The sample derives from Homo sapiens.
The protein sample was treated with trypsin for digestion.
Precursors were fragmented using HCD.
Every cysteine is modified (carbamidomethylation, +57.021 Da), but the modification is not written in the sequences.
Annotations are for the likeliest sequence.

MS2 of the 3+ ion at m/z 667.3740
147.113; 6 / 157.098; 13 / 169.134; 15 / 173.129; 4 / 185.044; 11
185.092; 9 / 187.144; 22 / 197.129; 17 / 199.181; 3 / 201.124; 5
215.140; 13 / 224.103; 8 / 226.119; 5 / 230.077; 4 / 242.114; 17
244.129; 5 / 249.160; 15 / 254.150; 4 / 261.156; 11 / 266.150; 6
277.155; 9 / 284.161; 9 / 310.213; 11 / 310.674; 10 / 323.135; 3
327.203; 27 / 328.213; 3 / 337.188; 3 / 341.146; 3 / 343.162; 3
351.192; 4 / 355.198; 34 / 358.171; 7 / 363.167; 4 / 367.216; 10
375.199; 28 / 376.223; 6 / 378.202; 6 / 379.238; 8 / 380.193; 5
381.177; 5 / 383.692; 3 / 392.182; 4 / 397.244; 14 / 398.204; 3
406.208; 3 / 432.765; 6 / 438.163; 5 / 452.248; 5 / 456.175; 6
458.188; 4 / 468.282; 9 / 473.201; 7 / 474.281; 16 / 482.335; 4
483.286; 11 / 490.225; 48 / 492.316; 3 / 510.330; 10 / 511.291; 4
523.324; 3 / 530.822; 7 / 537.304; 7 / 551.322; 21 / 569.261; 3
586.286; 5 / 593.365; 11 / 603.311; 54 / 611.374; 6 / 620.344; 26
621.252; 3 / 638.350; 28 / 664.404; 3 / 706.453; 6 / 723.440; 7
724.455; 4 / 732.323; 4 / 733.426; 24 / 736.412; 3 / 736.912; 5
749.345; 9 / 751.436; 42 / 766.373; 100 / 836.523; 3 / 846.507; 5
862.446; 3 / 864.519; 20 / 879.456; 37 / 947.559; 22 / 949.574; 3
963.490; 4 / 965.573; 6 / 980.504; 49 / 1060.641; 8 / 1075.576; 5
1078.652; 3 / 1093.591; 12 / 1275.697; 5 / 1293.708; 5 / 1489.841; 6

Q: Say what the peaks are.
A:
mz,ion
147.113,y1
261.156,y2
375.199,y3
490.225,y4
603.311,y5
766.373,y6
383.692,y6(2+)
879.456,y7
980.504,y8
1093.591,y9
1293.708,y11
1489.841,y13
157.098,b1
254.150,b2
398.204,b4
511.291,b5
244.129,y2-NH3
358.171,y3-NH3
473.201,y4-NH3
586.286,y5-NH3
749.345,y6-NH3
1075.576,y9-H2O
1275.697,y11-H2O
638.350,y11-H2O(2+)
736.412,y13-H2O(2+)
736.912,y13-NH3(2+)
380.193,b4-H2O
169.134,internal PV-CO
173.129,internal SL-CO
185.092,internal PS
187.144,internal LT-CO
197.129,internal PV
201.124,internal SL
215.140,internal LT
224.103,internal PSG-H2O
230.077,internal DN
242.114,internal PSG
249.160,internal LY-CO
266.150,internal PVS-H2O
277.155,internal LY
284.161,internal PVS
310.213,internal LPV
343.162,internal LDN
355.198,internal PSGL
378.202,internal TLY
392.182,internal YLD
397.244,internal LPVS
452.248,internal PSGLP
510.330,internal PVSLL
551.322,internal PSGLPV
611.374,internal PVSLLT

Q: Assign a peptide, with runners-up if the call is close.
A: (carb)-LPSGLPVSLLTLYLDNNK (confidence 99%)

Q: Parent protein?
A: Lumican (LUM, P51884), residues 199 to 216.

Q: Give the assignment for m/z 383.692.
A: m/z 383.692 = y6(2+); the last 6 residues (YLDNNK), charge 2+.